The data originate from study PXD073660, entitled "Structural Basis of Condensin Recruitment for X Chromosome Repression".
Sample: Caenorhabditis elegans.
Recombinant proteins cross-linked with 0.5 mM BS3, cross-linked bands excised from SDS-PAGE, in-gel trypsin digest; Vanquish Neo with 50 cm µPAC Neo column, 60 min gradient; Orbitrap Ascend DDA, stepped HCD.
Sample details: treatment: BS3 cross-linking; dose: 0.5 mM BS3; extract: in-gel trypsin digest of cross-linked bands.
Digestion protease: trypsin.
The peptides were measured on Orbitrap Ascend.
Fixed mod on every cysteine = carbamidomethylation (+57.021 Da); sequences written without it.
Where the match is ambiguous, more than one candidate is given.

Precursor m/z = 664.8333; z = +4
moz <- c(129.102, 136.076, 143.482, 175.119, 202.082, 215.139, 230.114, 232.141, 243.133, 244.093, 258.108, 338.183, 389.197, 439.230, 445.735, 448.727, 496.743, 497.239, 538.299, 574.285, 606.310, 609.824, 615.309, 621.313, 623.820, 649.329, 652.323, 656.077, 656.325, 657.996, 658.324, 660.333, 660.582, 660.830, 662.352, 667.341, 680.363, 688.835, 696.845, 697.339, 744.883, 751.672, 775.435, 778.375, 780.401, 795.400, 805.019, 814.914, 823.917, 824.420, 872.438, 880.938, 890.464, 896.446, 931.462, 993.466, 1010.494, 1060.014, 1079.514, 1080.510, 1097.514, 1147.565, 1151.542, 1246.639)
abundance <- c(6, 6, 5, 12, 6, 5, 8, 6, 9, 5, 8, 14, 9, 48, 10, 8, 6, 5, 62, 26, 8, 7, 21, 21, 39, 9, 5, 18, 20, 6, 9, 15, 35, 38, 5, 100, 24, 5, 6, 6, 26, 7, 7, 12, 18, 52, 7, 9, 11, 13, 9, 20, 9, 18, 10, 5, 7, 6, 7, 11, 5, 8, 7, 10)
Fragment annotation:
- 175.119: y1
- 338.183: y2
- 439.230: y3
- 538.299: y4
- 667.341: y5
- 795.400: y6
- 896.446: y7
- 448.727: y7^2
- 1010.494: y8
- 1097.514: y9
- 662.352: b5
- 775.435: b6
- 890.464: b7
- 445.735: b7^2
- 1147.565: b9
- 574.285: b9^2
- 1246.639: b10
- 623.820: b10^2
- 680.363: b11^2
- 744.883: b12^2
- 780.401: b13^2
- 823.917: b14^2
- 880.938: b15^2
- 931.462: b16^2
- 621.313: b16^3
- 1060.014: b18^2
- 649.329: y5-H2O
- 778.375: y6-NH3
- 389.197: y6-H2O^2
- 993.466: y8-NH3
- 496.743: y8-H2O^2
- 497.239: y8-NH3^2
- 1079.514: y9-H2O
- 1151.542: y10-NH3
- 696.845: y12-H2O^2
- 697.339: y12-NH3^2
- 615.309: b10-NH3^2
- 814.914: b14-H2O^2
- 660.333: parent-H2O^4
- 660.582: parent-NH3^4
- 202.082: int SN
- 215.139: int EL-CO
- 230.114: int TQ
- 243.133: int EL
- 244.093: int DQ
- 258.108: int QE
- 136.076: immonium Y
- 660.830: parent-NH3^4 M+1
- 824.420: b14^2 M+1
Rank 1: (+26)-SKKYELDQEVIEASNTQEVTYR
Chance of being right: 75%
Other possibilities: something else - 25%
Neutral mass: 2655.304 Da